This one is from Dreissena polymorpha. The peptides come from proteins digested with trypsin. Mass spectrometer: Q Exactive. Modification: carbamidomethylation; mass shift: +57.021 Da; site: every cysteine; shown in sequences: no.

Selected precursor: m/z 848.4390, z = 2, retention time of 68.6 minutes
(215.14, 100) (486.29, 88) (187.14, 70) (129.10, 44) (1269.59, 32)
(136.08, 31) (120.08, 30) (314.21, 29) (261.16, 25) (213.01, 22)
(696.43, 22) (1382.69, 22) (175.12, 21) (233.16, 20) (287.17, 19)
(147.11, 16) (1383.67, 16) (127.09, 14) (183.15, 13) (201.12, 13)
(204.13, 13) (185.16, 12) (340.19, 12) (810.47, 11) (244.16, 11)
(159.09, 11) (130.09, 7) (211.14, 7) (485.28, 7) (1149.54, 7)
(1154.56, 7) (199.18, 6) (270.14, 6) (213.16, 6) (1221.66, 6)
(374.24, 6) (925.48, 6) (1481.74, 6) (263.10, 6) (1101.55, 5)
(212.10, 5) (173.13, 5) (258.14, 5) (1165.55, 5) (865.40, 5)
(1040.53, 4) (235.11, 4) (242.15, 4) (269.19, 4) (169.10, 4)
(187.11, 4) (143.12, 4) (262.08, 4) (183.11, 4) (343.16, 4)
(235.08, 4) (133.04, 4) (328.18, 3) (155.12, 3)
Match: TLVIDNDDNPLPLEK
Conf.: fairly confident, 90%
Theoretical neutral mass: 1694.8727 Da
Precursor mass error: -5.4 ppm
Share of listed intensity explained: 60%
Cleavages seen: 9 of 14
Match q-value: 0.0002
Species: Dreissena polymorpha
Observed mass: 1694.863 Da
Residues whose order the peaks leave open: T1-L2, P10-L11, P12-E14
Peak assignments: 147.11 [y1], 486.29 [y4], 696.43 [y6], 810.47 [y7], 1040.53 [y9], 1154.56 [y10], 1269.59 [y11], 1382.69 [y12], 1481.74 [y13], 215.14 [b2], 314.21 [b3], 129.10 [y1-H2O], 130.09 [y1-NH3], 258.14 [y2-H2O], 187.14 [a2], 183.15 [int. PL-CO], 185.16 [int. LV-CO], 211.14 [int. PL], 212.10 [int. NP], 213.16 [int. LV], 328.18 [int. VID], 340.19 [int. PLE], 343.16 [int. IDN]